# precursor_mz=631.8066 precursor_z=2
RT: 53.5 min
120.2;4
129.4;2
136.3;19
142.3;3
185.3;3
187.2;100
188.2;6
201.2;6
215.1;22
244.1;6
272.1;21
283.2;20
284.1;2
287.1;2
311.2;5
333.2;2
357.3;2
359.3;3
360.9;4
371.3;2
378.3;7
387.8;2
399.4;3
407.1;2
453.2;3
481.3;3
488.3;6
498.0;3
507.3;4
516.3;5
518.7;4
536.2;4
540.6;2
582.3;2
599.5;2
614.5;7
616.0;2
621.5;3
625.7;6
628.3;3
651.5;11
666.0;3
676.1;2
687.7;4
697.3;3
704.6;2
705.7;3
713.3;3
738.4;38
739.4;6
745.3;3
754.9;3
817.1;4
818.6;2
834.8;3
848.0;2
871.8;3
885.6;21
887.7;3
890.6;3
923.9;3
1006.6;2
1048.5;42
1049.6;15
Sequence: TIYFSYSEPR - 99%
Modifications: none
Mass error: +0.6 ppm
Explained intensity: 64%
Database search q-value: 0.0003
Precursor neutral mass: 1261.599 Da
Order not shown by the fragments: T1-I2, S7-E8, P9-R10
Interpreted peaks:
120.2  imm(F)
136.3  imm(Y)
187.2  a2
215.1  b2
272.1  y2
378.3  b3
488.3  y4
507.3  b4-18
651.5  y5
738.4  y6
739.4  y6 isotope
885.6  y7
1048.5  y8
1049.6  y8 isotope

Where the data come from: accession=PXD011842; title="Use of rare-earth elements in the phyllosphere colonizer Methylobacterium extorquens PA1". This one is from Methylorubrum extorquens PA1. Experimental condition: strain: PA1; material: bacterial cells. Cleaved with trypsin. The mass spectrometer used was Orbitrap Fusion, with HCD as the fragmentation method. Fragment m/z values are accurate only to about 0.5.